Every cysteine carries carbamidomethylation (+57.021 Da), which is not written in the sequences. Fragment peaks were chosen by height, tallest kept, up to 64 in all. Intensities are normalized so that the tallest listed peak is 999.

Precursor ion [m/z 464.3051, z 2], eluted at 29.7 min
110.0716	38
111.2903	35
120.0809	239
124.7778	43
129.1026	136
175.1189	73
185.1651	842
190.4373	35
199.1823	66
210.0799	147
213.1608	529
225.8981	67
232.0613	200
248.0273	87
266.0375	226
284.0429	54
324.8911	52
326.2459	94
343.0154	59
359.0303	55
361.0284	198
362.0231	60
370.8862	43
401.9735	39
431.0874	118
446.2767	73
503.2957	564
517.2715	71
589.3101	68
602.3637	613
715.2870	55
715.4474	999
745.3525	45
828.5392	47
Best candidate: VILVGTLGR - firm, 99%
Molecular formula: C42H78N12O11 | Precursor mass error: +4.7 ppm | Bond coverage: 6 of 8 | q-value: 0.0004 | Residues whose order the peaks leave open: T6-G8
Fragment matches:
  175.1189 y1
  185.1651 a2
  213.1608 b2
  326.2459 b3
  446.2767 y4
  503.2957 y5
  602.3637 y6
  715.4474 y7
  828.5392 y8

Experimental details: Proteins were subjected to digestion with trypsin. The measurements used Q Exactive HF as the mass spectrometer and HCD for fragmentation.